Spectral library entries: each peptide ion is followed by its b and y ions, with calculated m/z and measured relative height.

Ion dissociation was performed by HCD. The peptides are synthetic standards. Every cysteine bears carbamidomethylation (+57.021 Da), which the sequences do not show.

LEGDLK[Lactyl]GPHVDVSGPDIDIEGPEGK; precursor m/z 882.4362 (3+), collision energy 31
147.113 16 y1
204.134 24 y2
243.134 100 b2
244.129 48 y5 2+
300.155 10 b3
333.177 8 y3
365.193 7 y7 2+
415.182 35 b4
430.230 23 y4
479.248 4 y9 2+
487.251 74 y5
510.261 5 b9 2+
528.266 15 b5
559.796 2 b10 2+
585.288 21 y11 2+
616.294 36 y6
617.309 96 b11 2+
657.315 12 y13 2+
666.843 1 b12 2+
728.383 7 b6
729.378 46 y7
764.362 1 y15 2+
787.396 1 b15 2+
813.896 6 y16 2+
844.405 42 y8
844.910 2 b16 2+
930.952 7 y18 2+
957.489 18 y9
959.463 25 y19 2+
1059.521 11 y20 2+
1072.516 8 y10
1080.029 3 b20 2+
1108.540 7 b21 2+
1116.063 9 y21 2+
1118.584 4 b10
1169.568 18 y11
1173.577 6 y22 2+
1202.087 31 y23 2+
1226.590 21 y12
1233.611 1 b11
1266.609 14 y24 2+
1313.622 18 y13
1332.679 7 b12
1412.690 10 y14
1419.711 1 b13
1476.733 2 b14
1527.717 11 y15
1626.786 6 y16
1916.924 1 b18

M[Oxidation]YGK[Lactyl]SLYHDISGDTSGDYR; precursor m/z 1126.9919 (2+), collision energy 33
175.119 11 y1
311.106 15 b2
338.182 100 y2
368.127 5 b3
453.209 3 y3
510.231 3 y4
568.244 5 b4
597.263 5 y5
655.276 3 b5
661.784 7 y12 2+
698.310 32 y6
743.316 2 y13 2+
768.360 1 b6
813.337 4 y7
843.374 3 y15 2+
870.359 11 y8
931.423 1 b7
943.432 2 y16 2+
957.391 29 y9
958.404 10 b17 2+
971.943 8 y17 2+
1053.474 4 y18 2+
1068.482 2 b8
1070.475 28 y10
1183.509 5 b9
1185.502 31 y11
1322.561 35 y12
1485.624 21 y13
1555.673 1 b13
1598.708 8 y14
1685.740 11 y15
1942.878 2 y17

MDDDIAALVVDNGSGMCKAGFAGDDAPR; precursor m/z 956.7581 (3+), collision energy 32
175.119 34 y1
272.172 67 y2
343.209 49 y3
458.236 33 y4
573.263 16 y5
630.284 59 y6
701.321 77 y7
848.390 18 y8
905.411 100 y9
976.448 89 y10
1084.476 2 b21 2+
1104.543 3 y11
1148.506 6 b23 2+
1395.614 2 y13
1892.819 2 b18

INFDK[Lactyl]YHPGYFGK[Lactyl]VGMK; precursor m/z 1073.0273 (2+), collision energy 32
147.113 19 y1
228.134 17 b2
278.153 9 y2
335.175 36 y3
375.203 4 b3
434.243 27 y4
490.230 5 b4
544.264 1 b8 2+
578.297 2 y10 2+
634.359 3 y5
646.826 1 y11 2+
690.346 16 b5
691.381 11 y6
728.358 2 y12 2+
828.416 15 y13 2+
838.449 6 y7
853.409 9 b6
856.409 3 b13 2+
885.930 4 y14 2+
905.944 3 b14 2+
934.454 5 b15 2+
959.464 11 y15 2+
990.468 43 b7
1001.512 6 y8
1016.485 12 y16 2+
1058.534 17 y9
1087.521 1 b8
1155.587 100 y10
1292.646 27 y11
1307.605 4 b10
1454.674 2 b11
1455.709 10 y12
1511.695 2 b12
1655.825 3 y13
1711.812 7 b13
1770.852 2 y14
1810.880 4 b14
1867.901 1 b15
1998.942 1 b16